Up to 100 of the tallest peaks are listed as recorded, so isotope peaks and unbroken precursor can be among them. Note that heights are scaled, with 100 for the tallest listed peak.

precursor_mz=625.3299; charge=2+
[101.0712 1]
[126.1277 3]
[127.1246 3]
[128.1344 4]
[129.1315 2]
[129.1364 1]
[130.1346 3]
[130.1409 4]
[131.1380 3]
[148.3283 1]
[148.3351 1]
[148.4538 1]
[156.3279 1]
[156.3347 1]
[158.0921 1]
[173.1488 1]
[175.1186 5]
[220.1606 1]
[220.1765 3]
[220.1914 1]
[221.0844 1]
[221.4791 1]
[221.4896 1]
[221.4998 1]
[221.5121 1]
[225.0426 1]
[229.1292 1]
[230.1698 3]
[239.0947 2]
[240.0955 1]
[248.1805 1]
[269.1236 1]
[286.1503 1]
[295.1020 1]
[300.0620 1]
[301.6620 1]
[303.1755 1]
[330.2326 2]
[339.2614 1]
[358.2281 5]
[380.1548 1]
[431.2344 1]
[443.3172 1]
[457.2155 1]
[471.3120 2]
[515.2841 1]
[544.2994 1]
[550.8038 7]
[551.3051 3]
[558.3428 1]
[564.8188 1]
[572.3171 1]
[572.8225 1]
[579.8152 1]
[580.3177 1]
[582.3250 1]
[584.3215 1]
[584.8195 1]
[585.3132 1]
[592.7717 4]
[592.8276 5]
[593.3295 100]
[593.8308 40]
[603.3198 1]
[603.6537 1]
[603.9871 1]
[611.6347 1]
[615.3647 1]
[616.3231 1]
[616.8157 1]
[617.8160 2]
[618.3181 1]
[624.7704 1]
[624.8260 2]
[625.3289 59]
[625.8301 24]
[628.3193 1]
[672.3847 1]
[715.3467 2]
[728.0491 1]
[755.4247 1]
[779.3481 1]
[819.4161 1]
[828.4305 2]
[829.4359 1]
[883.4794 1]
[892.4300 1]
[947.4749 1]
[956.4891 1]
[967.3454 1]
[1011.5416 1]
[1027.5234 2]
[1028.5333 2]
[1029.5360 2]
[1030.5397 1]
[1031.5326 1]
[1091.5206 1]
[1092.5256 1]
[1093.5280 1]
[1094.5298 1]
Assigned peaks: 175.1186: y1, 303.1755: y2, 431.2344: y3, 779.3481: y7, 892.4300: y8, 358.2281: b1, 471.3120: b2, 558.3428: b3, 615.3647: b4, 672.3847: b5, 819.4161: b6, 947.4749: b7, 158.0921: y1-NH3, 286.1503: y2-NH3, 628.3193: y6-CH4SO, 715.3467: y7-CH4SO, 828.4305: y8-CH4SO, 755.4247: b6-CH4SO, 883.4794: b7-CH4SO, 1011.5416: b8-CH4SO, 330.2326: a1, 443.3172: a2, 593.3295: prec-CH4SO^2, 616.3231: prec-H2O^2, 616.8157: prec-NH3^2, 625.3289: prec^2, 101.0712: Imm-Q, 230.1698: tag ion, 126.1277: reporter ion, 127.1246: reporter ion, 128.1344: reporter ion, 129.1315: reporter ion, 129.1364: reporter ion, 130.1346: reporter ion, 130.1409: reporter ion, 131.1380: reporter ion, 593.8308: prec-CH4SO^2 isotope, 625.8301: prec^2 isotope, 829.4359: y8-CH4SO isotope
Candidate sequences:
#1 [+229.1629]-QLSGGM[+15.9949]QQR - 0.90
PTMs: a TMT 6/10/11-plex tag on the N-terminus and oxidation on M6; Mass error: +0.4 ppm; Explained intensity: 81%; Precursor neutral mass: 1248.645 Da; Residues the ladder does not order: none

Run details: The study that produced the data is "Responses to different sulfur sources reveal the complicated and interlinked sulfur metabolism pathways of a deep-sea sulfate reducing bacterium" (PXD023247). The sample analysed here came from Oceanidesulfovibrio marinus. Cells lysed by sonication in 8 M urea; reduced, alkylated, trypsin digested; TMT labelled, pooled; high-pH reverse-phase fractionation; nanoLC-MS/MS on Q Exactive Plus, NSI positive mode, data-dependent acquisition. Sample details: run type: fraction series; strain: CS1; material: cells. The digest was prepared with trypsin. The spectra come from Q Exactive Plus, and fragmentation was by HCD.